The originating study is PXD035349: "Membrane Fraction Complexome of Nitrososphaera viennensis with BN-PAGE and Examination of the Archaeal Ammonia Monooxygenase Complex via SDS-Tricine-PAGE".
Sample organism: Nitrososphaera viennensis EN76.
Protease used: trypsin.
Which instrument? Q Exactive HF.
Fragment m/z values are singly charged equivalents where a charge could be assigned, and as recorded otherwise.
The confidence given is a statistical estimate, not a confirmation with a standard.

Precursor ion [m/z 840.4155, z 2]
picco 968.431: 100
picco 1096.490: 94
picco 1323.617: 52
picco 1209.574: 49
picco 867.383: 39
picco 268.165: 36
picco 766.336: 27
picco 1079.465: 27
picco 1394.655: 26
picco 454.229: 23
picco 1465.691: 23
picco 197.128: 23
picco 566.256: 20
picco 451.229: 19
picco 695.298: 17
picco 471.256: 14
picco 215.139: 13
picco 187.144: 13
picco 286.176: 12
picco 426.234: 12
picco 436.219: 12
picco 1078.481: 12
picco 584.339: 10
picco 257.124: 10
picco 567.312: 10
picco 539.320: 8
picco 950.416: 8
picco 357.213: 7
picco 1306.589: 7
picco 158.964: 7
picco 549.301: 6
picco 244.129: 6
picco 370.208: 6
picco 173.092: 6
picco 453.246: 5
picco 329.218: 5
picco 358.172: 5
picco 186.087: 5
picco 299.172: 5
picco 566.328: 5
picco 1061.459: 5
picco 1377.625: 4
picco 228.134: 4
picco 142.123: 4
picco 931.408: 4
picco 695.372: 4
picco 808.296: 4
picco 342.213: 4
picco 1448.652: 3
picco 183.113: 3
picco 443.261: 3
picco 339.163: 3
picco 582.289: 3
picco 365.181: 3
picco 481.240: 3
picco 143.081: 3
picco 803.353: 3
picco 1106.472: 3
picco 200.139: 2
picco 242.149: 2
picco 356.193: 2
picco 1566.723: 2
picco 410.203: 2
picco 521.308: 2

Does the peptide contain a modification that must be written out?
No, none.

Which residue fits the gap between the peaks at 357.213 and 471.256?
Between the peaks lies a gap of 114.043, matching asparagine (N), for which the residue mass is 114.043.

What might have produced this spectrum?
* LTAANLQTTAEDREF - almost certain, 99%

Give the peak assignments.
968.431 = y8, 1096.490 = y9, 1323.617 = y11, 1209.574 = y10, 867.383 = y7, 268.165 = b3-H2O, 766.336 = y6, 1079.465 = y9-NH3, 1394.655 = y12, 454.229 = b5-NH3, 1465.691 = y13, 197.128 = b2-H2O, 566.256 = y4, 451.229 = y3, 695.298 = y5, 471.256 = b5, 215.139 = b2, 187.144 = a2, 286.176 = b3, 1078.481 = y9-H2O, 584.339 = b6, 257.124 = AAN internal, 567.312 = b6-NH3, 950.416 = y8-H2O, 357.213 = b4, 1306.589 = y11-NH3, 244.129 = TAA internal, 370.208 = AANL internal, 173.092 = TA internal, 453.246 = b5-H2O, 329.218 = a4, 358.172 = TAAN internal, 186.087 = AN internal, 299.172 = ANL internal, 566.328 = b6-H2O, 1377.625 = y12-NH3, 228.134 = NL internal, 695.372 = b7-NH3, 1448.652 = y13-NH3, 443.261 = a5, 143.081 = AA internal, 200.139 = NL-CO internal, 242.149 = LQ internal, 356.193 = NLQ internal

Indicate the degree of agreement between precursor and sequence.
Against the calculated m/z of 840.4154, the error is +0.1 ppm.

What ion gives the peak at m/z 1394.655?
m/z 1394.655 is labelled y12, which refers to the last 12 residues (ANLQTTAEDREF), charge 1+.

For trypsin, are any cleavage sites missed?
Missed sites: 1, after R13.